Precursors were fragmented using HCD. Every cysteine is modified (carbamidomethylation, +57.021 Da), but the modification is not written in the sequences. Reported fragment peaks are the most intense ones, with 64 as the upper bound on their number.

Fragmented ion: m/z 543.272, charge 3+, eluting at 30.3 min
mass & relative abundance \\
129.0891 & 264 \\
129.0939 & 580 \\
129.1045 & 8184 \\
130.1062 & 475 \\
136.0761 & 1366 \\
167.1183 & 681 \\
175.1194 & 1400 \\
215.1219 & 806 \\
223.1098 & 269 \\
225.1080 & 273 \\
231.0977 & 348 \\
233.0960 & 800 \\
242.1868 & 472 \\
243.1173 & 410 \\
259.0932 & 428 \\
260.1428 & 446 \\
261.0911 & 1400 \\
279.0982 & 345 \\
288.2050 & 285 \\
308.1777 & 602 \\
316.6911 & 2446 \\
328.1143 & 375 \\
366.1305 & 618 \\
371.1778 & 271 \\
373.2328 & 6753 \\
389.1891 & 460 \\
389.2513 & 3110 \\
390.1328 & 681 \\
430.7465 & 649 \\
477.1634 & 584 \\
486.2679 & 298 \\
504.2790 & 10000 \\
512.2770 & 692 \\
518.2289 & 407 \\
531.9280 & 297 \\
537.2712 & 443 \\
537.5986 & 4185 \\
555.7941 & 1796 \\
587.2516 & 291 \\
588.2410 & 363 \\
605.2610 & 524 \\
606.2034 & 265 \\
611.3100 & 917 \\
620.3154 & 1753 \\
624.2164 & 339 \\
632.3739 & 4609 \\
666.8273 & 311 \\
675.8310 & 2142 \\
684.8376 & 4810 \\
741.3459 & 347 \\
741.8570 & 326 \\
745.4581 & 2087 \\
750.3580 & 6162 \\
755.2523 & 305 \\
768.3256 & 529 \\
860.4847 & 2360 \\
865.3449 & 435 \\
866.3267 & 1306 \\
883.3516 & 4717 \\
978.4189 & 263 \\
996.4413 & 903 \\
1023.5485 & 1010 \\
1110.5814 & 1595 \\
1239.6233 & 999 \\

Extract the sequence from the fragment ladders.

Precursor: m/z 543.272; charge: 3+; neutral mass: 1626.794 Da.

y ladder as read from the C-terminus, with water plus a proton (19.018) as the base:
y1 175.1194: +156.1016 = R
y2 288.2050: +113.0856 = L/I
y3 389.2513: +101.0463 = T
y4 504.2790: +115.0277 = D
y5 632.3739: +128.0949 = K
y6 745.4581: +113.0842 = L/I
y7 860.4847: +115.0266 = D
y8 1023.5485: +163.0638 = Y
y9 1110.5814: +87.0329 = S
y10 1239.6233: +129.0419 = E
Remaining mass between the last y ion and MH+: 388.18 = a gap, left open

b series read N-terminus first; origin at a proton (1.007):
b2 260.1428: +259.1355 = possibly K + M
b3 389.1891: +129.0463 = E
b4 518.2289: +129.0398 = E
b5 605.2610: +87.0321 = S
b6 768.3256: +163.0646 = Y
b7 883.3516: +115.0260 = D
b8 996.4413: +113.0897 = L/I

Together the steps give [259.1355]EESYDLKDTLR, with each open stretch written as its mass. L = Leu or Ile.

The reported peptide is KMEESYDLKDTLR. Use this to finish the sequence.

Gap 259.1355 -> KM (259.135)
The peptide's calculated mass is 1626.792 Da.

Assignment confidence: 99%
Ion assignments:
175.1194,y1
288.2050,y2
389.2513,y3
504.2790,y4
632.3739,y5
316.6911,y5(2+)
745.4581,y6
373.2328,y6(2+)
860.4847,y7
430.7465,y7(2+)
1023.5485,y8
512.2770,y8(2+)
1110.5814,y9
555.7941,y9(2+)
1239.6233,y10
620.3154,y10(2+)
684.8376,y11(2+)
750.3580,y12(2+)
260.1428,b2
389.1891,b3
518.2289,b4
605.2610,b5
768.3256,b6
883.3516,b7
996.4413,b8
486.2679,y4-18
308.1777,y5-17(2+)
611.3100,y10-18(2+)
675.8310,y11-18(2+)
741.3459,y12-18(2+)
243.1173,b2-17
371.1778,b3-18
587.2516,b5-18
865.3449,b7-18
866.3267,b7-17
978.4189,b8-18
537.2712,p-18(3+)
537.5986,p-17(3+)
231.0977,int. EE-28
233.0960,int. ME-28
242.1868,int. LK
259.0932,int. EE
261.0911,int. ME
279.0982,int. YD
366.1305,int. SYD
390.1328,int. MEE
477.1634,int. MEES
136.0761,imm(Y)